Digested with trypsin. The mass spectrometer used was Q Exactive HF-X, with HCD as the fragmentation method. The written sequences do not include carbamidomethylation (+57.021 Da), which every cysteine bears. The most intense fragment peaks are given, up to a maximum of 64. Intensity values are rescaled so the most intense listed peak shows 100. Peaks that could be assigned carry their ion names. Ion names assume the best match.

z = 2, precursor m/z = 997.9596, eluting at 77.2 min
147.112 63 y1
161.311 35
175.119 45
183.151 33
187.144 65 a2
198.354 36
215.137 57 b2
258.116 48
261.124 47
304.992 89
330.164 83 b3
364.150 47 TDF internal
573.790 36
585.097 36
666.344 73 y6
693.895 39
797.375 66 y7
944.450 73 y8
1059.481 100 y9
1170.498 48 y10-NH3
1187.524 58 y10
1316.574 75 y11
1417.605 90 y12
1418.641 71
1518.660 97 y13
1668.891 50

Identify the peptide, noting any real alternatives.
ITDFTTEQDFMGSEFVK, probability 0.99

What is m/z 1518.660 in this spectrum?
m/z 1518.660 is identified as y13, representing the last 13 residues (TTEQDFMGSEFVK), charge 1+.

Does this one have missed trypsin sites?
No.

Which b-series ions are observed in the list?
b2 and b3.